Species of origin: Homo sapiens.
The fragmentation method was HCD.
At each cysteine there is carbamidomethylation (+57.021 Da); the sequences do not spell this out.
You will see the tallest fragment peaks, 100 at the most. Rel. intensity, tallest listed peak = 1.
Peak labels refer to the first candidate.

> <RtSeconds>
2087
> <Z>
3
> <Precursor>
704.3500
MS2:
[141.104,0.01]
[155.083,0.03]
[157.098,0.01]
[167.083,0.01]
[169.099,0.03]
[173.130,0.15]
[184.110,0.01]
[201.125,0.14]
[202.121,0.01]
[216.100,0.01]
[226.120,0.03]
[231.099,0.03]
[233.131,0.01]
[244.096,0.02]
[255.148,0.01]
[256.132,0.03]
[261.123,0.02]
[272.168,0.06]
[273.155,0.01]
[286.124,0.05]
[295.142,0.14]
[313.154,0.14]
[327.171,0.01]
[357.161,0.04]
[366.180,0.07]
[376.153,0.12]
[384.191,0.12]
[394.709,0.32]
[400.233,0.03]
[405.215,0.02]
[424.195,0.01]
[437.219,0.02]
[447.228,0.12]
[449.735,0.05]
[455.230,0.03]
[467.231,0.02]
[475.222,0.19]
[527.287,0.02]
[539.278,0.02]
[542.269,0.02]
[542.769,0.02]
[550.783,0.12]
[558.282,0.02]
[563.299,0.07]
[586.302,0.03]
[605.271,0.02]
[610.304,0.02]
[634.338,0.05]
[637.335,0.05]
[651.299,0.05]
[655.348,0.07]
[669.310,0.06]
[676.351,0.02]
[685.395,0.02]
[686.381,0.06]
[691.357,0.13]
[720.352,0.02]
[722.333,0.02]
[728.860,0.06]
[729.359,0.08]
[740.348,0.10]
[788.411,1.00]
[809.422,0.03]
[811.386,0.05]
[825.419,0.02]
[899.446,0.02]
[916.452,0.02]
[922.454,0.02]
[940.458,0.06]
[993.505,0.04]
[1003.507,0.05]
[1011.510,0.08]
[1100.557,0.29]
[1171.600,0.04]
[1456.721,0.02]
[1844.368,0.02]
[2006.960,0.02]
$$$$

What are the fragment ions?
788.411 → y7
394.709 → y7 2+
1100.557 → y10
173.130 → a2
295.142 → int SQP-H2O
313.154 → int SQP
201.125 → b2
691.357 → y6
384.191 → int PASQ
550.783 → y10 2+
1011.510 → b11
729.359 → y14 2+ isotope
655.348 → b7
563.299 → y4
728.860 → y14 2+
940.458 → b10
1003.507 → y9
637.335 → b7-H2O
634.338 → y5
286.124 → int PGM
1171.600 → y11
357.161 → int PGMA
400.233 → y3
155.083 → int PG
169.099 → int AP
226.120 → int QP
809.422 → b9
586.302 → y11 2+
256.132 → int PAS
1456.721 → y14
899.446 → y8-NH3
542.769 → y10-NH3 2+ isotope
542.269 → y10-NH3 2+
720.352 → y14-NH3 2+
922.454 → b10-H2O
467.231 → int PSQPG
527.287 → b6
327.171 → int APAS
141.104 → int AP-CO
255.148 → y2-NH3
216.100 → int SQ

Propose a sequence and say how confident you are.
TVAPASQPGMAPSQPGAYQPR
Estimated confidence: firm, 99%